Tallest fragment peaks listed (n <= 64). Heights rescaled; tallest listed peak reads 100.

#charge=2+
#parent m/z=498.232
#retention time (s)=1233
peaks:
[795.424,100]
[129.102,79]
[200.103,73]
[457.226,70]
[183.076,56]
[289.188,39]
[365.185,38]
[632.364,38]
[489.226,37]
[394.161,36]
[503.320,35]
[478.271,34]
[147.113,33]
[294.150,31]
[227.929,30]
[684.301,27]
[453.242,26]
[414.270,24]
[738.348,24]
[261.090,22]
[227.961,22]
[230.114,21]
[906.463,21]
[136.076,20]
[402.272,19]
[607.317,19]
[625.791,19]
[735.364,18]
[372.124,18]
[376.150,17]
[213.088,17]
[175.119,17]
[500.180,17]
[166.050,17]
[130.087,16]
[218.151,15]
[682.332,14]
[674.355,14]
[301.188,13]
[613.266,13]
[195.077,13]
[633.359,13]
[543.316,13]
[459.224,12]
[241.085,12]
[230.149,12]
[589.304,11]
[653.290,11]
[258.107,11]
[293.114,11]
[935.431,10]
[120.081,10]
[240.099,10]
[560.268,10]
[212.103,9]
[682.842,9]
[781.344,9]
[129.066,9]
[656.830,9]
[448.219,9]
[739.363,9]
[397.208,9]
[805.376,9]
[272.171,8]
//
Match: QEMELAM[Oxidation]K
Estimated probability: 99%
Competing matches: none
Matched intensity: 36% | Bond coverage: 6 of 7 | Neutral mass: 994.449 Da | Order not fixed by the main ion series: Q1-E2
Assignments: 129.10 y1-H2O, 365.19 y3, 489.23 prec-H2O(2+), 478.27 y4, 147.11 y1, 294.15 y2, 684.30 b6-H2O, 414.27 y4-CH4SO, 738.35 y6, 230.11 a2, 607.32 y5, 372.12 b3-NH3, 500.18 b4-H2O, 130.09 y1-NH3, 674.36 y6-CH4SO, 301.19 y3-CH4SO, 613.27 b5-H2O, 543.32 y5-CH4SO, 241.09 b2-NH3, 230.15 y2-CH4SO, 589.30 y5-H2O, 258.11 b2, 240.10 b2-H2O
Likely interfering peptide: AQYETIAAK (2+, m/z 497.76): 200.10 b2, 218.15 y2, 289.19 y3, 402.27 y4, 503.32 y5, 632.36 y6, 795.42 y7

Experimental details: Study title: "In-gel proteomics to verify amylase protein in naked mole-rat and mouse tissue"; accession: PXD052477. Organisms in this study: Mus musculus and Heterocephalus glaber. Recorded for this sample: extract: in-gel tryptic digest. Proteolysis was carried out with trypsin. MS instrument: Orbitrap Exploris 480 | fragmentation: HCD.